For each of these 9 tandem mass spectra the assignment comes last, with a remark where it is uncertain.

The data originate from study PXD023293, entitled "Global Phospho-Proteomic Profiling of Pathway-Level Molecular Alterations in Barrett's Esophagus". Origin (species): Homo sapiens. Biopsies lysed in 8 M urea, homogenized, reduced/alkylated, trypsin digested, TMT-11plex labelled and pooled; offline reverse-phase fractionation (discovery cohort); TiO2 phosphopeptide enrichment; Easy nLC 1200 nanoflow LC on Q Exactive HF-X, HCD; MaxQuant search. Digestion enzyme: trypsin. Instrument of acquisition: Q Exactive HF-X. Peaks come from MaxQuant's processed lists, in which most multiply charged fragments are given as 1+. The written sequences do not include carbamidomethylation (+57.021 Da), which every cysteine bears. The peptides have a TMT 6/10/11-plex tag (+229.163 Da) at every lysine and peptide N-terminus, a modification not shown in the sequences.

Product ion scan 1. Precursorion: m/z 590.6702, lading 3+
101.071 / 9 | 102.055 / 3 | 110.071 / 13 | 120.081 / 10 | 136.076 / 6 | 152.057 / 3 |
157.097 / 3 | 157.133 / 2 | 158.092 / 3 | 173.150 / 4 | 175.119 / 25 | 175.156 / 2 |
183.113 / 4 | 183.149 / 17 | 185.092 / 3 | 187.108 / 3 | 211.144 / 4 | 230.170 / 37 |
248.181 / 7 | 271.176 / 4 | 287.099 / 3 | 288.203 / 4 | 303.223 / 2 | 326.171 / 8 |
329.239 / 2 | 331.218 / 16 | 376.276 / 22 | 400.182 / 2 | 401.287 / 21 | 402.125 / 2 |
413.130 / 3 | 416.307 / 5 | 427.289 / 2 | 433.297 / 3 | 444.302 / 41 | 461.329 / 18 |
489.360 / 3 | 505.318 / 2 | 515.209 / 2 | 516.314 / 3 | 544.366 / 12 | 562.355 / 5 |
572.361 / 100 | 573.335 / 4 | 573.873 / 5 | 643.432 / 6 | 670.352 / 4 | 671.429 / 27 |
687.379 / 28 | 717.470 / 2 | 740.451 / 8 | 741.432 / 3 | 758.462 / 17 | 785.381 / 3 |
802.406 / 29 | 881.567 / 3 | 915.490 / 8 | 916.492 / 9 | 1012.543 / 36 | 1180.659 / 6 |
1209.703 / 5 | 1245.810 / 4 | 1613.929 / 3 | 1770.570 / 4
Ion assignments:
y1	175.119
y2	288.203
y3	401.287
y4	516.314
y5	573.335
y6	687.379
y7	802.406
y8	915.490
y9	1012.543
b1	331.218
b2	444.302
b3	572.361
b4	671.429
b5	758.462
y1-NH3	158.092
y2-NH3	271.176
y6-NH3	670.352
y7-NH3	785.381
b5-H2O	740.451
b5-NH3	741.432
a1	303.223
a2	416.307
a3	544.366
a4	643.432
int SP-CO	157.097
int PL-CO	183.149
int SP	185.092
int VS	187.108
int PL	211.144
int DNG	287.099
int PLD	326.171
int LDNG	400.182
int DNGD	402.125
imm. Q	101.071
whole tag	230.170
y8 M+1	916.492
Assignment: TLQVSPLDNGDLIR (very high)
Chemical formula: C74[13C]4H133N20[15N]O25 | Backbone bonds with an ion: 13 of 13

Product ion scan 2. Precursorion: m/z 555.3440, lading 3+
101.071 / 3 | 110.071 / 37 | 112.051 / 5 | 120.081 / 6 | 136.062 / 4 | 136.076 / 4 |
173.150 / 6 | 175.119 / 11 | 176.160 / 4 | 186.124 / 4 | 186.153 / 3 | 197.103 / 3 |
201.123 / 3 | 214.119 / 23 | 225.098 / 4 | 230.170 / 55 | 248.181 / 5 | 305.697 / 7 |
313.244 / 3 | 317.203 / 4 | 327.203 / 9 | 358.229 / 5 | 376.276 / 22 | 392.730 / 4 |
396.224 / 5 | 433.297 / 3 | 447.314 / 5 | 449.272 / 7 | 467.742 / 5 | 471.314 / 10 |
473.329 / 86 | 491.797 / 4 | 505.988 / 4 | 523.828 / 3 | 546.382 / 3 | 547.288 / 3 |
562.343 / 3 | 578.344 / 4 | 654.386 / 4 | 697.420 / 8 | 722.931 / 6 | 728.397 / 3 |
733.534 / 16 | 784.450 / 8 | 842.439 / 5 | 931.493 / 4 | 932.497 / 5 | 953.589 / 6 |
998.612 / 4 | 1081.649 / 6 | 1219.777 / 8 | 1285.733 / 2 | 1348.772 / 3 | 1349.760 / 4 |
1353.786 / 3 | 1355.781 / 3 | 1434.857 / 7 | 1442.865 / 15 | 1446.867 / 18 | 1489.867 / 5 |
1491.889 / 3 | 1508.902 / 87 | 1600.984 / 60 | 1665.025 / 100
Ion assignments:
y1	376.276
y2	733.534
b1	317.203
b3	547.288
b7	931.493
whole tag	230.170
Assignment: SETGVLDKK (moderate)

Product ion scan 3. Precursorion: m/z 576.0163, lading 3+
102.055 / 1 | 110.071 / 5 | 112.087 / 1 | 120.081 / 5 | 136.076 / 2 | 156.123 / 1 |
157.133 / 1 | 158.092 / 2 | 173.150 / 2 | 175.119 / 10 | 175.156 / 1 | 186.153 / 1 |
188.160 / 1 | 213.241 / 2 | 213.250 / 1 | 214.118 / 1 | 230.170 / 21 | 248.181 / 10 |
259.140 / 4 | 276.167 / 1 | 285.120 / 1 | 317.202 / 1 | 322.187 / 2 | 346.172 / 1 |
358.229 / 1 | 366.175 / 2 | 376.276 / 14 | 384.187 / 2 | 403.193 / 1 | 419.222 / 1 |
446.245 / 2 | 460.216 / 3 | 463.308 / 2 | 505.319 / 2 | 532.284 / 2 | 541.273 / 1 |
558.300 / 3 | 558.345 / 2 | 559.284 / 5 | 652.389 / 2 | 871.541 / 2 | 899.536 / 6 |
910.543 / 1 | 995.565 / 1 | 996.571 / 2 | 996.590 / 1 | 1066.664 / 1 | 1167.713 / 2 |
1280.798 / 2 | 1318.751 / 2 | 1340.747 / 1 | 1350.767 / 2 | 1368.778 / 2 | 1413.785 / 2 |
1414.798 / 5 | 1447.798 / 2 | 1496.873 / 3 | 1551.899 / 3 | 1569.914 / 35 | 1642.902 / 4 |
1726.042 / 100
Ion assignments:
y1	376.276
y2	505.319
y3	652.389
y5	1066.664
y6	1167.713
y7	1280.798
b1	317.202
b2	446.245
b8	1350.767
precursor	1726.042
imm. E	102.055
imm. F	120.081
whole tag	230.170
Assignment: SELTGKFEK (high)
Chemical formula: C70[13C]12H135N14[15N]3O22 | Backbone bonds with an ion: 7 of 8

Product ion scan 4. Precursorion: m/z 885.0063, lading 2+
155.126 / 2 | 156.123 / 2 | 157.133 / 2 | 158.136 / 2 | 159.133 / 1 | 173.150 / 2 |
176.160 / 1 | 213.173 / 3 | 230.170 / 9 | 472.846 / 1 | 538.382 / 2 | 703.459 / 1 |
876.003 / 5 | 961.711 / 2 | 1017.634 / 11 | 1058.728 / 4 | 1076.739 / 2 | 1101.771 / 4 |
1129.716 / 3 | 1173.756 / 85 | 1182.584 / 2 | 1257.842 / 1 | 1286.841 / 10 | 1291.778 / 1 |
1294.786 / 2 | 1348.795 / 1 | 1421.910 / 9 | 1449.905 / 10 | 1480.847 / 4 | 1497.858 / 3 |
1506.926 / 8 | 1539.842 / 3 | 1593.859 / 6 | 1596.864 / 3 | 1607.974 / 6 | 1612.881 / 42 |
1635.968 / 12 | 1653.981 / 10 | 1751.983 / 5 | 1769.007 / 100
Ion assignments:
y8	1182.584
b3	1058.728
b4	1173.756
b5	1286.841
b6	1449.905
b7	1506.926
b8	1635.968
a6	1421.910
a8	1607.974
precursor-H2O 2+	876.003
precursor	1769.007
whole tag	230.170
Assignment: KKNDIYGED (very high)
Chemical formula: C70[13C]12H132N15[15N]3O24 | Backbone bonds with an ion: 7 of 8

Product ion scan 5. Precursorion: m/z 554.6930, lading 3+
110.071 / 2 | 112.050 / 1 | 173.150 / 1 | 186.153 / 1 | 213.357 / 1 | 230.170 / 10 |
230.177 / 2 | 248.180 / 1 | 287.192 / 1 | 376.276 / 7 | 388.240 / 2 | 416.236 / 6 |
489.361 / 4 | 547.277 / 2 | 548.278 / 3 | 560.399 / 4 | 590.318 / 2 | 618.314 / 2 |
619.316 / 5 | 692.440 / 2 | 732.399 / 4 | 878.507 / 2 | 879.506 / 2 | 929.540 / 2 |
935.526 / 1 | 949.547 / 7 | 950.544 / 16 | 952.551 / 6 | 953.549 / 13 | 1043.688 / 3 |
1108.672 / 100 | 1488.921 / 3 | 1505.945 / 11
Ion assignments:
y1	376.276
b6	929.540
whole tag	230.170
Assignment: FAIRPDKK (high)
Chemical formula: C69[13C]12H135N16[15N]3O17 | Backbone bonds with an ion: 2 of 7

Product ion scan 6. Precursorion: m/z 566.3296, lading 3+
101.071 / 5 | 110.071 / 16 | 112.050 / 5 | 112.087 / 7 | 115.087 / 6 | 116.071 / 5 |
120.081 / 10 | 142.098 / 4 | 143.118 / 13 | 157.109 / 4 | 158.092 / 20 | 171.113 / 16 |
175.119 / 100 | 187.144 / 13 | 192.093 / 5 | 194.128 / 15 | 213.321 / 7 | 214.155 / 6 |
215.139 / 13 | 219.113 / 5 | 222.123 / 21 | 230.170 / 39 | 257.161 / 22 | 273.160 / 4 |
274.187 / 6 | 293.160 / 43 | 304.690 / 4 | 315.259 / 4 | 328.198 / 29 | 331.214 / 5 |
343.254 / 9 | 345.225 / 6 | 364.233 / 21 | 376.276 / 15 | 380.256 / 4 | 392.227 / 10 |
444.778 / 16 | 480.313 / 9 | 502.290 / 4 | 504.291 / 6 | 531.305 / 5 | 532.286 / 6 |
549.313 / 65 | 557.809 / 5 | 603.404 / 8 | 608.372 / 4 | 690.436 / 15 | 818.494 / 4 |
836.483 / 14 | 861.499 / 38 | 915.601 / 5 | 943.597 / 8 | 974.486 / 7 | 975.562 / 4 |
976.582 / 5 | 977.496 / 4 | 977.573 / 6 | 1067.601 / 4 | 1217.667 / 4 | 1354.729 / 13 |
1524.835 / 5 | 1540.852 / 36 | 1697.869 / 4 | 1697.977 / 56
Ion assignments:
y1	175.119
y3 2+	331.214
y5	861.499
y8	1217.667
y9	1354.729
b1	343.254
b2	480.313
b3	608.372
b3 2+	304.690
b5	836.483
y1-H2O	157.109
y1-NH3	158.092
a1	315.259
imm. Q	101.071
imm. H	110.071
imm. R-NH3	112.087
whole tag	230.170
Assignment: LHQLDAEKER (very high)
Chemical formula: C68[13C]8H127N19[15N]2O22 | Backbone bonds with an ion: 6 of 9

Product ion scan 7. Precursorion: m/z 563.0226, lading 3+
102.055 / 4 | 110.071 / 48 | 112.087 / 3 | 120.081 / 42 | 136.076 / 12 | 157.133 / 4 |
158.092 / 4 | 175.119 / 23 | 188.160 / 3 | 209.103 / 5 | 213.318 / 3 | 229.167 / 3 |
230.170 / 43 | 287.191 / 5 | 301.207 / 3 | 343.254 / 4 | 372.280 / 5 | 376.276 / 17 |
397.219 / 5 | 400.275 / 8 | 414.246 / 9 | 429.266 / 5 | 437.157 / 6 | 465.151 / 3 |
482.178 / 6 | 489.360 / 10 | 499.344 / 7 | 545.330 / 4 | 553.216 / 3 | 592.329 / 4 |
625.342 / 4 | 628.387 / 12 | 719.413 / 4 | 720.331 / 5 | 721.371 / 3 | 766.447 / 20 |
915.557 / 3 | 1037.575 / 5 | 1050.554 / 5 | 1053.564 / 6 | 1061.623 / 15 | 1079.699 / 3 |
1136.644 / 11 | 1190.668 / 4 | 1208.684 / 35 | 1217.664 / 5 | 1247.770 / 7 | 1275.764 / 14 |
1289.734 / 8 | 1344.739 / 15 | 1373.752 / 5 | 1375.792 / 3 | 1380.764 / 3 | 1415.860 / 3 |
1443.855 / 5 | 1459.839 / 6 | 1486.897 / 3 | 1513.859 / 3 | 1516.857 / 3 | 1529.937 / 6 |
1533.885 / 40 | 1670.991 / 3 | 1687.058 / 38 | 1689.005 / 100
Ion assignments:
y1	376.276
b1	343.254
b5	1079.699
precursor	1687.058
imm. E	102.055
imm. H	110.071
whole tag	230.170
Assignment: LIKHEMTK (low)

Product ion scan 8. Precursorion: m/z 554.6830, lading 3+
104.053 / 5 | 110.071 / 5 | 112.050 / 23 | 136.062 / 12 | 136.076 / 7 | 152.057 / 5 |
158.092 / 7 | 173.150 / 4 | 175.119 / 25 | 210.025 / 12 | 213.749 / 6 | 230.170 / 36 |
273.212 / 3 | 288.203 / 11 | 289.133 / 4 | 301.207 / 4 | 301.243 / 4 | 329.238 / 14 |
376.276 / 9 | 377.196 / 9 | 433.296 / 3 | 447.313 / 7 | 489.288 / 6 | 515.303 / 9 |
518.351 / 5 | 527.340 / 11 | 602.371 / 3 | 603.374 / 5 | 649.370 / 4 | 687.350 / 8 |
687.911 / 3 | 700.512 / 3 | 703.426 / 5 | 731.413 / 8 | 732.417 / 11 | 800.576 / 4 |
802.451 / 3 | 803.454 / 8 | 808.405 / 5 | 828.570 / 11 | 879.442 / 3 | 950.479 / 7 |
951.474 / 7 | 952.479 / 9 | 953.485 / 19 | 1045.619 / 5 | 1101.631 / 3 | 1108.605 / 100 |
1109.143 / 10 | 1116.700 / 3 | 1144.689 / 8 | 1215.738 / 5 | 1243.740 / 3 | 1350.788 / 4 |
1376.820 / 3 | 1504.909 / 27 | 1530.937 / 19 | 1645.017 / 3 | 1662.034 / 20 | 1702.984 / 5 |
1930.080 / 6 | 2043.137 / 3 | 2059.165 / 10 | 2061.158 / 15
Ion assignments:
y1	376.276
y2	447.313
y3	518.351
y5	703.426
b2	700.512
b3	828.570
b6	1144.689
b7	1215.738
a3	800.576
a6	1116.700
precursor	1662.034
imm. M	104.053
whole tag	230.170
Assignment: KLQMGQAAK (high)
Chemical formula: C65[13C]12H135N16[15N]3O18S | Backbone bonds with an ion: 6 of 8

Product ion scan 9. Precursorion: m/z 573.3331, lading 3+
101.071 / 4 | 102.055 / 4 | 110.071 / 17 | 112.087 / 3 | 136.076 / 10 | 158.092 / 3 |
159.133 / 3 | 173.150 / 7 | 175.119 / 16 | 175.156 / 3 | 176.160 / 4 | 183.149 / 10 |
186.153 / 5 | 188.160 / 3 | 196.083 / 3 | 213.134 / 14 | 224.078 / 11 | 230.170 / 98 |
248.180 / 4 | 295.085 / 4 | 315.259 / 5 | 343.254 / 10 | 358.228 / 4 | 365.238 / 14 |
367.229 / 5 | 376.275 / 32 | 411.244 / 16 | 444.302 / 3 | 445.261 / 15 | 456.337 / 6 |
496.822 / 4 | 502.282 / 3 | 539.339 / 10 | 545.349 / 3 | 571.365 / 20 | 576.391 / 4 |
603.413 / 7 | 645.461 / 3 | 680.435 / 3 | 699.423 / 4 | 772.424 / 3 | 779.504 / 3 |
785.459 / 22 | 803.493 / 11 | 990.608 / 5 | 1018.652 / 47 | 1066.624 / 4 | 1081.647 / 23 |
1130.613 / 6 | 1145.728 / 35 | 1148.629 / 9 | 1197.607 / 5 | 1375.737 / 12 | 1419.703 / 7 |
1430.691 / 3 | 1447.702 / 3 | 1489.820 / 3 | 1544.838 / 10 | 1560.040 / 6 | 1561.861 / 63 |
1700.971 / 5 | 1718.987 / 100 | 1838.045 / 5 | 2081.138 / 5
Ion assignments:
y1	175.119
y3	603.413
y5	803.493
y10	1375.737
b1	343.254
b2	456.337
b3	571.365
b4	699.423
y1-NH3	158.092
a1	315.259
imm. Q	101.071
imm. E	102.055
imm. R-NH3	112.087
whole tag	230.170
Assignment: ILDQSEAEKAR (high)
Chemical formula: C68[13C]8H130N18[15N]2O24 | Backbone bonds with an ion: 7 of 10